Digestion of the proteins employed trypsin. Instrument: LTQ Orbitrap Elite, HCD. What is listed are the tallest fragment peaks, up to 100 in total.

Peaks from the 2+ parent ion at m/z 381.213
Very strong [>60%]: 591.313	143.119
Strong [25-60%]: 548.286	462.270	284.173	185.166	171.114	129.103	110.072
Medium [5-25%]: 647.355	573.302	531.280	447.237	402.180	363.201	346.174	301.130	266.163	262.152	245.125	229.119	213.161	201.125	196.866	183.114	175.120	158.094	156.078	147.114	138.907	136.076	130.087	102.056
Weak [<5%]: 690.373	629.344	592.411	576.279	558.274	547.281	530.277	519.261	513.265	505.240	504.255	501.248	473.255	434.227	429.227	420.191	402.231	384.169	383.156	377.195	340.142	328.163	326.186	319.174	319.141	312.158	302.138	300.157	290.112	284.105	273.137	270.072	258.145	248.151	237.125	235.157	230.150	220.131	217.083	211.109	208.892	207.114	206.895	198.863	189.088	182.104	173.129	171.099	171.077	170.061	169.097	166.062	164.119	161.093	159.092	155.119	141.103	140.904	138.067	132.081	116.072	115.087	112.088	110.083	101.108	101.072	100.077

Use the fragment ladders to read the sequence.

The neutral mass of the precursor (m/z 381.213, 2+) is 760.411 Da.

y ions in order from the C-terminus, measured from water plus a proton (19.018):
y1 175.120: +156.102 = R
y2 262.152: +87.032 = S
y3 363.201: +101.049 = T
y4 462.270: +99.069 = V
y5 591.313: +129.043 = E
Delta (MH+ - last y): 170.11 = a gap (could be A + V, or G + L/I, in either order)

b ladder, starting at 1.007 for a proton, read from the N-terminus:
b2 171.114: +170.107 = a gap (could be A + V, or G + L/I, in either order)
b3 300.157: +129.043 = E

From these steps alone: (170.107 Da)EVTSR.

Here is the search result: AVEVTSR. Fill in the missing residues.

The gap of 170.107 is AV, calculated 170.106.
Whole peptide: calculated 760.408 Da, measured 760.411.

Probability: 99%
Fragment matches: 102.056 -> immonium E, 112.088 -> immonium R-NH3, 143.119 -> a2, 158.094 -> y1-NH3, 171.114 -> b2, 175.120 -> y1, 245.125 -> y2-NH3, 262.152 -> y2, 300.157 -> b3, 346.174 -> y3-NH3, 363.201 -> y3, 462.270 -> y4, 573.302 -> y5-H2O, 591.313 -> y5